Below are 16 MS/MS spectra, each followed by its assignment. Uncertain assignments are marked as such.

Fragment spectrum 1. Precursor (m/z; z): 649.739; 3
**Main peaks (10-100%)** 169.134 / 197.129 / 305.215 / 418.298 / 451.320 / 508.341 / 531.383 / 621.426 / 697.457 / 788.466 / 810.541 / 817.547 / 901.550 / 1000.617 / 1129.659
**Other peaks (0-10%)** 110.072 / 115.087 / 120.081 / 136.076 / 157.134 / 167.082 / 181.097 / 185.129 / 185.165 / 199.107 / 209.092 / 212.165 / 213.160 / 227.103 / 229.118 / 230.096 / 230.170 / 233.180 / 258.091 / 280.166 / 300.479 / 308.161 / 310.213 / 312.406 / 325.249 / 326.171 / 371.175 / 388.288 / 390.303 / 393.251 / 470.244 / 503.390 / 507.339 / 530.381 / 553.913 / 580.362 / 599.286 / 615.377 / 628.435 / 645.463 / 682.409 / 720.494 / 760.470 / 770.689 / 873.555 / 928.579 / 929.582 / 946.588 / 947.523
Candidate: (tmtpro)-ILPC(cam)LVEPVIGK(tmtpro) via the M+1 peak
Confidence: secure, 99%
Protein match: Filamin-B isoform X1 (FLNB, A0A9F2NB81) | Protein positions: 988-999
Identified fragments: PV-CO internal at 169.134, LV-CO internal at 185.165, PV internal at 197.129, EP-CO internal at 199.107, EP-H2O internal at 209.092, LV internal at 213.160, EP internal at 227.103, VE internal at 229.118, PC(cam)-CO internal at 230.096, PC(cam) internal at 258.091, intact tag at 305.215, VEP-H2O internal at 308.161, PVI internal at 310.213, VEP internal at 326.171, LPC(cam) internal at 371.175, a(1) at 390.303, b(1) at 418.298, y(1) at 451.320, PC(cam)LV internal at 470.244, a(2) at 503.390, y(2) at 508.341, b(2) at 531.383, PC(cam)LVE internal at 599.286, y(3) at 621.426, b(3) at 628.435, y(4) at 720.494, a(4) at 760.470, b(4) at 788.466, y(5) at 817.547, a(5) at 873.555, b(5) at 901.550, y(6)-H2O at 928.579, y(6)-H2O+i at 929.582, y(6) at 946.588, b(6) at 1000.617, b(7) at 1129.659

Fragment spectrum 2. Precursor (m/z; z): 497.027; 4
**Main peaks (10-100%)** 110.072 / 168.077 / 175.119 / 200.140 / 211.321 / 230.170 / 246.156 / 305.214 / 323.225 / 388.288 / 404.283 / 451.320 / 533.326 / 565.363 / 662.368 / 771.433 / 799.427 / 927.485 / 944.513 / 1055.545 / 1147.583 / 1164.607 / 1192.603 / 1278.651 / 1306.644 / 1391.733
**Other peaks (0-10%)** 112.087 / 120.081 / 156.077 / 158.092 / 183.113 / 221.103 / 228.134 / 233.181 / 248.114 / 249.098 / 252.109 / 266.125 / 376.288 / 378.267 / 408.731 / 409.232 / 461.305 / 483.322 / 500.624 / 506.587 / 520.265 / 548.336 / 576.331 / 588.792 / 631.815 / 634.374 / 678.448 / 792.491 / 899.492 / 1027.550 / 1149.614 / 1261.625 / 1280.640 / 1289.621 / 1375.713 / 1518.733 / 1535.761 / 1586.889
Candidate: (tmtpro)-VEEHQQHNINK(tmtpro) via the M+1 peak
Confidence: secure, 99%
Protein match: Protein Wiz isoform X1 (WIZ, A0A9F5MU26) | Protein positions: 1980-1990
Identified fragments: H immonium at 110.072, NI-CO internal at 200.140, NI internal at 228.134, HN internal at 252.109, HQ internal at 266.125, intact tag at 305.214, a(1) at 376.288, b(1) at 404.283, y(1) at 451.320, b(2) at 533.326, y(2)-NH3 at 548.336, y(2) at 565.363, a(3) at 634.374, b(3) at 662.368, y(3) at 678.448, a(4) at 771.433, y(4) at 792.491, b(4) at 799.427, a(5) at 899.492, b(5) at 927.485, a(6) at 1027.550, b(6) at 1055.545, a(7) at 1164.607, b(7) at 1192.603, a(8) at 1278.651, b(8)-NH3 at 1289.621, b(8) at 1306.644

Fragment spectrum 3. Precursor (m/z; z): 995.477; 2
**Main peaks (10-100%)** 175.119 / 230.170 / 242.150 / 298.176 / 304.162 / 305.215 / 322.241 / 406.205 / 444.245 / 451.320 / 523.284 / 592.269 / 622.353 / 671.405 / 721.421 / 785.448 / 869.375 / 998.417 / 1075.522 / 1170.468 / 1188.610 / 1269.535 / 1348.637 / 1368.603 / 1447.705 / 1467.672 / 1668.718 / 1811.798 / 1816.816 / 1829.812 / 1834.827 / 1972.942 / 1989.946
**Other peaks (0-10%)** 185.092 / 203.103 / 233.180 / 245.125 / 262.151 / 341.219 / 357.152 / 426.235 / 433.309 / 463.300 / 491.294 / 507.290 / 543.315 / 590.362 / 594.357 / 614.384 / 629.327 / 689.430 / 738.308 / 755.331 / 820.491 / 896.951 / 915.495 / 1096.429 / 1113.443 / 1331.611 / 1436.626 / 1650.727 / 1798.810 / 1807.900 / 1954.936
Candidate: (tmtpro)-W(diox)VVVGDENYGEGSSR
Confidence: probable, 90%
Protein match: Aconitate hydratase, mitochondrial (ACO2, A0A9F2KV47) | Protein positions: 659-673
Identified fragments: y(1) at 175.119, y(2)-NH3 at 245.125, y(2) at 262.151, intact tag at 305.215, y(4) at 406.205, b(1) at 523.284, y(6) at 592.269, a(2) at 594.357, b(2) at 622.353, b(3) at 721.421, y(7)-NH3 at 738.308, y(7) at 755.331, b(4) at 820.491, y(8) at 869.375, y(9) at 998.417, y(10) at 1113.443, y(11) at 1170.468, y(12) at 1269.535, y(13) at 1368.603, y(14) at 1467.672, b(14)-NH3 at 1798.810, precursor at 1989.946

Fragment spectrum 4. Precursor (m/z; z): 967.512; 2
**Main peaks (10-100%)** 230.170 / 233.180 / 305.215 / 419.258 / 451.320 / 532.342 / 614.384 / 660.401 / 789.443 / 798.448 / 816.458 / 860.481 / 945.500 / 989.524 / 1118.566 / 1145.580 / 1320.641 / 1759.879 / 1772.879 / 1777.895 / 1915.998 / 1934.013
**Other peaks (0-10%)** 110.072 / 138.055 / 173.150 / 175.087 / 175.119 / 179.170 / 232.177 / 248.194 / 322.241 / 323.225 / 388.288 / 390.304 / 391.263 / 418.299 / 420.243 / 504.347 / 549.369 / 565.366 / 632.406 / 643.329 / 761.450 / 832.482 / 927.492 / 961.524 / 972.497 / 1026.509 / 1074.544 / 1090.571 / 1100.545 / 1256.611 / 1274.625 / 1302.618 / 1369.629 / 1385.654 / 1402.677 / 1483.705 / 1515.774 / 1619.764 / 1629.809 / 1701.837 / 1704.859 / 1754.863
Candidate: (tmtpro)-NLQEAEEW(ox)YK(tmtpro)
Confidence: probable, 90%
Identified fragments: intact tag at 305.215, a(1) at 391.263, b(1) at 419.258, y(1) at 451.320, a(2) at 504.347, b(2) at 532.342, y(2) at 614.384, a(3) at 632.406, b(3) at 660.401, a(4) at 761.450, b(4) at 789.443, y(3)-H2O at 798.448, y(3) at 816.458, a(5) at 832.482, b(5) at 860.481, y(4)-H2O at 927.492, y(4) at 945.500, a(6) at 961.524, b(6)-NH3 at 972.497, b(6) at 989.524, y(5) at 1074.544, a(7) at 1090.571, b(7) at 1118.566, y(6) at 1145.580, y(7)-H2O at 1256.611, y(7) at 1274.625, b(8) at 1320.641, y(8)-NH3 at 1385.654, y(8) at 1402.677, b(9) at 1483.705, y(9) at 1515.774, precursor at 1934.013

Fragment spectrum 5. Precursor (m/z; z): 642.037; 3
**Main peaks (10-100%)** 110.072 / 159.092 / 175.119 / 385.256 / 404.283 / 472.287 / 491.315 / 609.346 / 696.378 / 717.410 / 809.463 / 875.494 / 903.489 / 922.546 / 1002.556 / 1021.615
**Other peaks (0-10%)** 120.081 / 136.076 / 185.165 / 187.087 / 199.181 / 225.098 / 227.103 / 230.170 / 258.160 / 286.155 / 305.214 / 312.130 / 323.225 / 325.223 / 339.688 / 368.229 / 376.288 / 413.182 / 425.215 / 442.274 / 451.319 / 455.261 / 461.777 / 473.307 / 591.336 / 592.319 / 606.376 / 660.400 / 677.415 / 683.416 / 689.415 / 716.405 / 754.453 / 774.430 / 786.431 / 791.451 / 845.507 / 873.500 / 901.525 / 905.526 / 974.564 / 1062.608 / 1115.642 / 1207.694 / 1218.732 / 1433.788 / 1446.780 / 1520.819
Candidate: (tmtpro)-VSPEWVILSHSPLR
Confidence: secure, 99%
Protein match: Haloacid dehalogenase-like hydrolase domain-containing 5 (HDHD5, A0A9F2RAV0) | Protein positions: 28-41
Identified fragments: H immonium at 110.072, W immonium at 159.092, y(1) at 175.119, SH internal at 225.098, PE internal at 227.103, WV-CO internal at 258.160, WV internal at 286.155, intact tag at 305.214, SHS internal at 312.130, y(6)-H2O(2+) at 339.688, y(3)-NH3 at 368.229, a(1) at 376.288, y(3) at 385.256, b(1) at 404.283, PEW internal at 413.182, LSHS internal at 425.215, y(4)-NH3 at 455.261, y(8)(2+) at 461.777, y(4) at 472.287, b(2)-H2O at 473.307, b(2) at 491.315, y(5)-H2O at 591.336, y(5)-NH3 at 592.319, y(5) at 609.346, a(4) at 689.415, y(6) at 696.378, b(4) at 717.410, y(7)-H2O at 791.451, y(7) at 809.463, b(13)(2+) at 875.494, b(5) at 903.489, y(8)-NH3 at 905.526, y(8) at 922.546, a(6) at 974.564, b(6) at 1002.556, y(9) at 1021.615, b(7) at 1115.642, y(10) at 1207.694, y(12) at 1433.788, y(13) at 1520.819

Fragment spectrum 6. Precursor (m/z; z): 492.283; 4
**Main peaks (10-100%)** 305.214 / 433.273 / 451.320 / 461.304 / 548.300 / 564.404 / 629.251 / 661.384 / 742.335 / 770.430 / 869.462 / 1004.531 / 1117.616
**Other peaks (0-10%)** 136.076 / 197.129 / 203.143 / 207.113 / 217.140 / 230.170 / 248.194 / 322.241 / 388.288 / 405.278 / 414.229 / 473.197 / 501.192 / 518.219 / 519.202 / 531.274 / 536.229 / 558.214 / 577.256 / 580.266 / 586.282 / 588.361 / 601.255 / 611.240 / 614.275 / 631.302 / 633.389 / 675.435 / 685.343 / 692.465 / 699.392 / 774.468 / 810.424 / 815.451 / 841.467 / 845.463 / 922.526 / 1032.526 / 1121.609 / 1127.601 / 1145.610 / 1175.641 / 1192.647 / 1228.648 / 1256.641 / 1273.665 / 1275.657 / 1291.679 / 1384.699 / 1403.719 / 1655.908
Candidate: (tmtpro)-QDLLAYLEQIK(tmtpro) with an aluminium ion in place of three protons (+23.958 Da) (unlocalised)
Confidence: probable, 90%
Protein match: Catenin alpha-3-like (LOC103054171, A0A9F3QRN8) | Protein positions: 19-29
Identified fragments: Y immonium at 136.076, intact tag at 305.214, a(1) at 405.278, y(4)-H2O(2+) at 414.229, b(1) at 433.273, y(1) at 451.320, AYLE(al) internal at 501.192, b(2)-NH3 at 531.274, b(2) at 548.300, YLE(al)Q internal at 558.214, y(2) at 564.404, a(3) at 633.389, b(3) at 661.384, y(3)-NH3 at 675.435, y(3) at 692.465, b(4) at 774.468, y(4) at 845.463, y(6) at 1121.609, y(7) at 1192.647, b(8)-H2O at 1256.641, b(9)-H2O at 1384.699

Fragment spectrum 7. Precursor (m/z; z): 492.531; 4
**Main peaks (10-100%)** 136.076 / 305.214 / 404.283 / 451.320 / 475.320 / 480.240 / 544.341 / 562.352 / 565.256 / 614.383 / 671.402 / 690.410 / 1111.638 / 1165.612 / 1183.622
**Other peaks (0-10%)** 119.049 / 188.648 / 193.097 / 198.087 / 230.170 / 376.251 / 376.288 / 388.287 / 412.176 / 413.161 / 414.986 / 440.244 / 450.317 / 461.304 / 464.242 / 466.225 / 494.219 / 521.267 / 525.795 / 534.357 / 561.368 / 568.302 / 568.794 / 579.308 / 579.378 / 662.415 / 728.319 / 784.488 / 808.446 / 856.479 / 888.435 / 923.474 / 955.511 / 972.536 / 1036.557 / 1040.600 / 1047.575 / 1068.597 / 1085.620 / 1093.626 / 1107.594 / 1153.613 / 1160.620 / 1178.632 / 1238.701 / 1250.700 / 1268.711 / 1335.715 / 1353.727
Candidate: (tmtpro)-VASQVAALDLGYK(tmtpro) plus an aluminium ion in place of three protons (+23.958 Da), site not determined
Confidence: probable, 90%
Protein match: NADH-ubiquinone oxidoreductase 75 kDa subunit, mitochondrial (NDUFS1, A0A9F2R522) | Protein positions: 462-474
Identified fragments: Y immonium at 136.076, intact tag at 305.214, a(1) at 376.288, b(1) at 404.283, y(1) at 451.320, b(2) at 475.320, a(3) at 534.357, b(3)-H2O at 544.341, b(3) at 562.352, y(2) at 614.383, a(4) at 662.415, y(3) at 671.402, b(4) at 690.410, y(4) at 784.488, y(5) at 923.474, y(6) at 1036.557, y(7) at 1107.594, y(8)-H2O at 1160.620, b(9)-H2O at 1165.612, y(8) at 1178.632, b(9) at 1183.622, b(11)-H2O at 1335.715, b(11) at 1353.727

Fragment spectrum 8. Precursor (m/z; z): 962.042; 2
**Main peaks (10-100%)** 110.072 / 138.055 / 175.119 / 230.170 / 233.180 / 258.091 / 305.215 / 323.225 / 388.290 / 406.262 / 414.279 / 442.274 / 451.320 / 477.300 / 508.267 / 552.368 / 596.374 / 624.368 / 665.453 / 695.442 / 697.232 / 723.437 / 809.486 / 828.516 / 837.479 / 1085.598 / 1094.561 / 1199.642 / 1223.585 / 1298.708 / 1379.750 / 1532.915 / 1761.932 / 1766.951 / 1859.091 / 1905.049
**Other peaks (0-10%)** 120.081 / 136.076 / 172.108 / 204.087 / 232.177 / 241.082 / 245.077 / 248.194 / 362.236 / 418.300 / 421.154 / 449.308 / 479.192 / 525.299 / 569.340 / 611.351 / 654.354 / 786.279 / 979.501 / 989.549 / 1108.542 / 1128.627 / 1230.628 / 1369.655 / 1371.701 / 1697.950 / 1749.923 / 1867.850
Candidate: (tmtpro)-TAFVNPC(cam)YITK(tmtpro) via the M+1 peak
Confidence: secure, 99%
Protein match: Large ribosomal subunit protein mL44 (MRPL44, A0A9F2N925) | Protein positions: 85-95
Identified fragments: F immonium at 120.081, Y immonium at 136.076, PC(cam) internal at 258.091, intact tag at 305.215, b(1) at 406.262, PC(cam)Y internal at 421.154, a(2) at 449.308, y(1) at 451.320, b(2) at 477.300, y(2) at 552.368, a(3) at 596.374, b(3) at 624.368, y(3) at 665.453, a(4) at 695.442, b(4) at 723.437, a(5) at 809.486, y(4) at 828.516, b(5) at 837.479, y(6) at 1085.598, b(7) at 1094.561, y(7) at 1199.642, y(8) at 1298.708

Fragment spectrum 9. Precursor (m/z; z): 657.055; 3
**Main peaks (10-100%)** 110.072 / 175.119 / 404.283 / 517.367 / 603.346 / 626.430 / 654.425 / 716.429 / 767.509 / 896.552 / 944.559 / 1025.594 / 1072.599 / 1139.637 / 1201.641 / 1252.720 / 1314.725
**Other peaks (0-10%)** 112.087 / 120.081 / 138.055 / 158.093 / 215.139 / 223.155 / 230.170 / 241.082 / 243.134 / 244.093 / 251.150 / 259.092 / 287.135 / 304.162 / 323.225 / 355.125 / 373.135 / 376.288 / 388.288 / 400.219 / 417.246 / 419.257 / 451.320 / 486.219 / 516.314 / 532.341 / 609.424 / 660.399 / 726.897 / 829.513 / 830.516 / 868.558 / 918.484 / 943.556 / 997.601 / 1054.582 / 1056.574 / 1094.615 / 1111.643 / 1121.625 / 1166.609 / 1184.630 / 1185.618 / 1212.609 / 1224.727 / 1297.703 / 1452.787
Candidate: (tmtpro)-VLHLEENLISVIER via the M+1 peak
Confidence: secure, 99%
Protein match: Slit homolog 3 protein-like (LOC103062974, A0A9F2WFE4) | Protein positions: 86-99
Identified fragments: H immonium at 110.072, R-NH3 immonium at 112.087, y(1)-NH3 at 158.093, y(1) at 175.119, LE-CO internal at 215.139, LH-CO internal at 223.155, EE-H2O internal at 241.082, LE internal at 243.134, EN internal at 244.093, LH internal at 251.150, EE internal at 259.092, y(2)-NH3 at 287.135, y(2) at 304.162, EEN-H2O internal at 355.125, EEN internal at 373.135, a(1) at 376.288, y(3)-NH3 at 400.219, b(1) at 404.283, y(3) at 417.246, LEEN internal at 486.219, y(4) at 516.314, b(2) at 517.367, y(5) at 603.346, a(3) at 626.430, b(3) at 654.425, y(6) at 716.429, b(4) at 767.509, y(7) at 829.513, y(7)+i at 830.516, a(5) at 868.558, b(5) at 896.552, y(8) at 943.556, y(8)+i at 944.559, a(6) at 997.601, b(6) at 1025.594, y(9)-H2O at 1054.582, y(9) at 1072.599, a(7) at 1111.643, b(7)-H2O at 1121.625, b(7) at 1139.637, y(10) at 1201.641, a(8) at 1224.727, b(8) at 1252.720, y(11)-NH3 at 1297.703, y(11) at 1314.725

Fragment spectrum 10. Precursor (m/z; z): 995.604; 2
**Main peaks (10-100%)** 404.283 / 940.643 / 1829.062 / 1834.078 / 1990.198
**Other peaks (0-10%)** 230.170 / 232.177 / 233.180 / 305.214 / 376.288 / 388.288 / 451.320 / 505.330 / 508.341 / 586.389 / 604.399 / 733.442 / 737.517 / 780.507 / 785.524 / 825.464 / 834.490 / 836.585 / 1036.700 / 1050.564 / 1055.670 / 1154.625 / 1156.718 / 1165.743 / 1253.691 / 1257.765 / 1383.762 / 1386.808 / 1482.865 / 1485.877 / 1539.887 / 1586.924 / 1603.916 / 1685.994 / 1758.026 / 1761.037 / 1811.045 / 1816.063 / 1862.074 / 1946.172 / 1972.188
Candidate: (tmtpro)-K(tmtpro)VTVETTDGK(tmtpro)
Confidence: probable, 85%
Protein match: Myosin heavy chain, cardiac muscle isoform isoform X3 (LOC103050634, A0A9F2QWV4) | Protein positions: 145-154
Identified fragments: intact tag at 305.214, y(1) at 451.320, y(2) at 508.341, b(1) at 737.517, y(5) at 825.464, b(2) at 836.585, b(4) at 1036.700, y(8) at 1154.625, b(5) at 1165.743, y(9) at 1253.691, b(8) at 1482.865, b(9) at 1539.887, precursor at 1990.198

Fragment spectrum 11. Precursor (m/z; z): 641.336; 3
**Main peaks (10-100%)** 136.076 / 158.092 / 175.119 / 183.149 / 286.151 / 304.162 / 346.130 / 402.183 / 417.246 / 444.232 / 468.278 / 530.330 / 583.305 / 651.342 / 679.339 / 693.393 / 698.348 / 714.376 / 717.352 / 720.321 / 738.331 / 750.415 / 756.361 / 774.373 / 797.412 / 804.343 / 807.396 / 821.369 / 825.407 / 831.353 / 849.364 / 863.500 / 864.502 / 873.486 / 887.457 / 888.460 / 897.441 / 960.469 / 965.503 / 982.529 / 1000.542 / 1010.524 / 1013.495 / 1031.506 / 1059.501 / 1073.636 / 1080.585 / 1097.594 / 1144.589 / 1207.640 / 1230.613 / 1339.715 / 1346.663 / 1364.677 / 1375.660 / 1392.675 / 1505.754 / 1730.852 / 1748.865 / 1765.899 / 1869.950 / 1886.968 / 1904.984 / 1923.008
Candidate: unidentified

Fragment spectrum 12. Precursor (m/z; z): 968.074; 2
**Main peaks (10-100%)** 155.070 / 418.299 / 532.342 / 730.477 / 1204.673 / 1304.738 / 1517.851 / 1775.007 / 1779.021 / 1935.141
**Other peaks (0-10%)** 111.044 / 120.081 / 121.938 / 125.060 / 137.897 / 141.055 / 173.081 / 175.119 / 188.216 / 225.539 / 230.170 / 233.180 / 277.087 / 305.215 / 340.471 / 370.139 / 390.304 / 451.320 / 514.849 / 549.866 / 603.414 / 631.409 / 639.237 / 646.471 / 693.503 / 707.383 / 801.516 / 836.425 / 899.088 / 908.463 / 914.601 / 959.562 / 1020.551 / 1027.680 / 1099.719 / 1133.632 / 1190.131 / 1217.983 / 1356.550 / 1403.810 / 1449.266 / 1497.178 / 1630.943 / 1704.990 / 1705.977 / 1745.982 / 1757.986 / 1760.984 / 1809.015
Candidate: (tmtpro)-LNVVAILAEFANISR via the M+1 peak
Confidence: secure, 99%
Protein match: FERM and PDZ domain-containing protein 1 isoform X1 (FRMPD1, A0A9F2KTQ6) | Protein positions: 426-440
Identified fragments: F immonium at 120.081, y(1) at 175.119, intact tag at 305.215, a(1) at 390.304, b(1) at 418.299, b(2) at 532.342, a(3) at 603.414, b(3) at 631.409, y(6) at 707.383, b(4) at 730.477, b(5) at 801.516, y(7) at 836.425, b(6) at 914.601, y(9) at 1020.551, b(7) at 1027.680, y(10) at 1133.632, y(11) at 1204.673

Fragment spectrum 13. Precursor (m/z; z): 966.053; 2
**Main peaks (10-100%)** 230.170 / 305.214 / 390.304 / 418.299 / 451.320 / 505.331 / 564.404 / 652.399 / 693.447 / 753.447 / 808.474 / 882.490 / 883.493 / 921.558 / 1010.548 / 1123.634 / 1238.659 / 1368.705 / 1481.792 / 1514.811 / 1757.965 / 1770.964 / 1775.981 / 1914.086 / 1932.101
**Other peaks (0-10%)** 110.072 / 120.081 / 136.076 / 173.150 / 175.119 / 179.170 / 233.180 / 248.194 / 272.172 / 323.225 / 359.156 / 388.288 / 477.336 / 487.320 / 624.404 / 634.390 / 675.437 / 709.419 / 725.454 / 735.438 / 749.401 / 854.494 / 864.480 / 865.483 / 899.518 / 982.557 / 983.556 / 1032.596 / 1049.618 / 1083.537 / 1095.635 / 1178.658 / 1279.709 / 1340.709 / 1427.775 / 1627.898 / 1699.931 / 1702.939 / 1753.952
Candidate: (tmtpro)-LSFTQ(deam)QIDELK(tmtpro)
Confidence: secure, 99%
Protein match: Myosin heavy chain, cardiac muscle isoform isoform X3 (LOC103050634, A0A9F2QWV4) | Protein positions: 1396-1406
Identified fragments: F immonium at 120.081, intact tag at 305.214, TQ(deam)Q internal at 359.156, a(1) at 390.304, b(1) at 418.299, y(1) at 451.320, a(2) at 477.336, b(2)-H2O at 487.320, b(2) at 505.331, y(2) at 564.404, a(3) at 624.404, b(3)-H2O at 634.390, b(3) at 652.399, y(3)-H2O at 675.437, y(3) at 693.447, a(4) at 725.454, b(4)-H2O at 735.438, b(4) at 753.447, y(4) at 808.474, a(5) at 854.494, b(5)-H2O at 864.480, b(5) at 882.490, y(5) at 921.558, a(6) at 982.557, a(6)+i at 983.556, b(6) at 1010.548, y(6)-NH3 at 1032.596, y(6) at 1049.618, a(7) at 1095.635, b(7) at 1123.634, y(7) at 1178.658, b(8) at 1238.659, y(8) at 1279.709

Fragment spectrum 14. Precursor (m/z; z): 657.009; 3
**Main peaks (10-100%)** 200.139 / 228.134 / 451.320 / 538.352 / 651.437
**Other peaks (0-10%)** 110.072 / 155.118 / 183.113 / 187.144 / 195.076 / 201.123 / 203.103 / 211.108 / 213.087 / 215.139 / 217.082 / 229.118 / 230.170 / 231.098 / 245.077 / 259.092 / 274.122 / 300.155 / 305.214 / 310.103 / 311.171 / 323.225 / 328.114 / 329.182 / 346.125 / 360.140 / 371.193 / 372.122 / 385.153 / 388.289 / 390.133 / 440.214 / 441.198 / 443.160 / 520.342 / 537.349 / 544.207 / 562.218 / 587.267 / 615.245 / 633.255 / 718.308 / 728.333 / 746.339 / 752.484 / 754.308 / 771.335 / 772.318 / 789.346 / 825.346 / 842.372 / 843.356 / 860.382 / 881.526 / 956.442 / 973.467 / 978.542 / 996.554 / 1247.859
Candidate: NLTEEMAALDETISK(tmtpro)
Confidence: secure, 99%
Protein match: Myosin heavy chain, cardiac muscle isoform isoform X3 (LOC103050634, A0A9F2QWV4) | Protein positions: 1067-1081
Identified fragments: IS-H2O internal at 183.113, LT-CO internal at 187.144, a(2) at 200.139, IS internal at 201.123, TE-CO internal at 203.103, b(2)-NH3 at 211.108, TE-H2O internal at 213.087, LT internal at 215.139, DE-CO internal at 217.082, b(2) at 228.134, LD internal at 229.118, TE internal at 231.098, DE internal at 245.077, EE internal at 259.092, MAA internal at 274.122, ALD internal at 300.155, intact tag at 305.214, b(3)-H2O at 311.171, DET-H2O internal at 328.114, b(3) at 329.182, DET internal at 346.125, TEE internal at 360.140, AALD internal at 371.193, EEM-H2O internal at 372.122, EEM internal at 390.133, b(4)-H2O at 440.214, b(4)-NH3 at 441.198, y(1) at 451.320, y(2)-H2O at 520.342, y(2) at 538.352, b(5) at 587.267, y(3) at 651.437, b(6) at 718.308, y(4) at 752.484, b(7)-H2O at 771.335, b(7)-NH3 at 772.318, b(7) at 789.346, b(8)-H2O at 842.372, b(8)-NH3 at 843.356, b(8) at 860.382, y(5) at 881.526, b(9)-NH3 at 956.442, b(9) at 973.467, y(6)-H2O at 978.542, y(6) at 996.554

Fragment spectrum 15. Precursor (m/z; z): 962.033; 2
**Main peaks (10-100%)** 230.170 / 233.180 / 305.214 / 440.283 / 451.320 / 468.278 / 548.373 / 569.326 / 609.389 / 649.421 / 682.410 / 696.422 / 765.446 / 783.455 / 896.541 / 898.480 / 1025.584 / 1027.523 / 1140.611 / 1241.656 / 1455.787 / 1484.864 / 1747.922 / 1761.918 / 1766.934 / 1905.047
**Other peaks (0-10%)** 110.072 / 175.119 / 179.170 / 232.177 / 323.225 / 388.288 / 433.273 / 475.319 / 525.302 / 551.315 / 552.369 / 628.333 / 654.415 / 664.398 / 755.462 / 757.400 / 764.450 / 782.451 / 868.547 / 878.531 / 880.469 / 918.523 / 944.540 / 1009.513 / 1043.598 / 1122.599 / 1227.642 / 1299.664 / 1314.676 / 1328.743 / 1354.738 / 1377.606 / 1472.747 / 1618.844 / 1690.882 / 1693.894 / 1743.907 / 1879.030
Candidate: (tmtpro)-YTLTLEN(deam)SSGTK(tmtpro)
Confidence: favoured, 80%
Identified fragments: intact tag at 305.214, a(1) at 440.283, y(1) at 451.320, b(1) at 468.278, b(2)-H2O at 551.315, y(2) at 552.369, b(2) at 569.326, y(3) at 609.389, a(3) at 654.415, b(3)-H2O at 664.398, b(3) at 682.410, y(4) at 696.422, a(4) at 755.462, b(4)-H2O at 765.446, b(4) at 783.455, a(5) at 868.547, b(5)-H2O at 878.531, y(6)-H2O at 880.469, b(5) at 896.541, y(6) at 898.480, y(7)-H2O at 1009.513, b(6) at 1025.584, y(7) at 1027.523, b(7)-H2O at 1122.599, b(7) at 1140.611, b(8) at 1227.642, y(9) at 1241.656, b(9) at 1314.676, y(10) at 1354.738, y(11) at 1455.787, b(11) at 1472.747

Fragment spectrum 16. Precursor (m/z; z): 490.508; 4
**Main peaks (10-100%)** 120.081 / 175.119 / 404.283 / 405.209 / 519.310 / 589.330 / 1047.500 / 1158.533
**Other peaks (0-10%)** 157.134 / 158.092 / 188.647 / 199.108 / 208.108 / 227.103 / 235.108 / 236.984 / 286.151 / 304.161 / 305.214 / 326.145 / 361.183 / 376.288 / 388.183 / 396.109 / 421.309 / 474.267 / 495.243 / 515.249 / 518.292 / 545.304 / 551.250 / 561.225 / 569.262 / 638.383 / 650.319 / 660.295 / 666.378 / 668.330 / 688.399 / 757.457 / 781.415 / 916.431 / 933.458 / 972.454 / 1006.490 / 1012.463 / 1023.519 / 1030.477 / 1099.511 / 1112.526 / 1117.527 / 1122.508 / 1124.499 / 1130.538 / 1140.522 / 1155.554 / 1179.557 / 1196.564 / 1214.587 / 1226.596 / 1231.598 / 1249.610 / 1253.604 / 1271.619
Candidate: (tmtpro)-VDFPENQLVALTER with an aluminium ion in place of three protons (+23.958 Da) (unlocalised)
Confidence: probable, 90%
Protein match: Malate dehydrogenase (MDH2, A0A9F2WB68) | Protein positions: 216-229
Identified fragments: F immonium at 120.081, y(1)-NH3 at 158.092, y(1) at 175.119, y(2)-H2O at 286.151, y(2) at 304.161, intact tag at 305.214, a(1) at 376.288, y(3)-NH3 at 388.183, E(al)NQ internal at 396.109, b(1) at 404.283, y(3) at 405.209, y(4) at 518.292, b(2) at 519.310, y(5) at 589.330, a(3) at 638.383, b(3) at 666.378, y(6) at 688.399, b(5) at 916.431, b(6)-H2O at 1012.463, b(6) at 1030.477, a(7) at 1130.538, b(7)-H2O at 1140.522, b(7) at 1158.533, y(10)-NH3 at 1179.557, b(8)-H2O at 1253.604, b(8) at 1271.619

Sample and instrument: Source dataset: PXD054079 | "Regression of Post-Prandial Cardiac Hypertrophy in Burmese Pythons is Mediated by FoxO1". Sample species: Python bivittatus. Enzyme used for proteolysis: trypsin. Run on Q Exactive HF-X. Fragment peaks have been charge-reduced to 1+ wherever their charge could be determined.